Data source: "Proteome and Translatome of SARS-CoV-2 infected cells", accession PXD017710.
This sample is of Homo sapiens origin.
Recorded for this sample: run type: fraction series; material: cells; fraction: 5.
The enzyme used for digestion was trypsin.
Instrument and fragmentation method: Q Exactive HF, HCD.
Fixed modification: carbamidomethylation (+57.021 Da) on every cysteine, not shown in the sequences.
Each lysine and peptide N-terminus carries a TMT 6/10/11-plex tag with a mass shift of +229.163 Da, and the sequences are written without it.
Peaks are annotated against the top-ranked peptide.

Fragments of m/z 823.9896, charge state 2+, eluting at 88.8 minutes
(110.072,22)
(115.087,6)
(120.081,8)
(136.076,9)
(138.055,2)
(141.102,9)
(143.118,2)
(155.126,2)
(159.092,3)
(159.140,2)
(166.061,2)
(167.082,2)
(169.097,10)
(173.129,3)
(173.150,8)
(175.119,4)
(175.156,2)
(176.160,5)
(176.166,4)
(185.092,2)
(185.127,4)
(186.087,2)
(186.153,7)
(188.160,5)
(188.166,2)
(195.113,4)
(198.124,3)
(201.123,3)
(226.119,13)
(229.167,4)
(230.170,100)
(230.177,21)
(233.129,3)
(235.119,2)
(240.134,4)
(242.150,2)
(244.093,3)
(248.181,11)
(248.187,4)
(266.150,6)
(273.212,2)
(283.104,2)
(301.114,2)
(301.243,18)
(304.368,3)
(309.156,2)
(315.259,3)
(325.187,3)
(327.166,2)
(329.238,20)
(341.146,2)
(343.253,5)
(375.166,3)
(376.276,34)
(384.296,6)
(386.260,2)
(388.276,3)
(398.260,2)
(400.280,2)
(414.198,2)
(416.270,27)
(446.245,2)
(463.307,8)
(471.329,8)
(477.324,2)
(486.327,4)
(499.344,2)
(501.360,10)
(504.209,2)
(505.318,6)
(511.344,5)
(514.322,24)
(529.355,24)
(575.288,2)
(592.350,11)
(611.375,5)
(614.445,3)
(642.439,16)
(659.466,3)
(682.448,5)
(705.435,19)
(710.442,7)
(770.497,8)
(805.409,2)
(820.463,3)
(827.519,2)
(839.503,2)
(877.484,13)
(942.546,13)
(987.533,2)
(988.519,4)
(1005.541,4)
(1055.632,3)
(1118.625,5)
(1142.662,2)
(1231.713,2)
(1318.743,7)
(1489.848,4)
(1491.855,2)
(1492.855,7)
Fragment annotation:
376.28 y1+
505.32 y2+
592.35 y3+
705.44 y4+
820.46 y5+
877.48 y6+
1005.54 y7+
1118.63 y8+
1231.71 y9+
1318.74 y10+
329.24 b1+
416.27 b2+
529.36 b3+
642.44 b4+
770.50 b5+
827.52 b6+
942.55 b7+
1055.63 b8+
1142.66 b9+
987.53 y7-H2O+
988.52 y7-NH3+
398.26 b2-H2O+
511.34 b3-H2O+
301.24 a1+
388.28 a2+
501.36 a3+
614.45 a4+
301.11 internal-QGD
414.20 internal-LQGD
230.17 intact tag
Putative peptide: VSLLQGDLSEK (99%)
Elemental formula: C67[13C]8H129N15[15N]2O23; Calculated monoisotopic mass: 1645.9656 Da; Precursor error: -0.6 ppm; Explained intensity: 53%; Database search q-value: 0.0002; Taxon: Homo sapiens; Precursor neutral mass: 1645.965 Da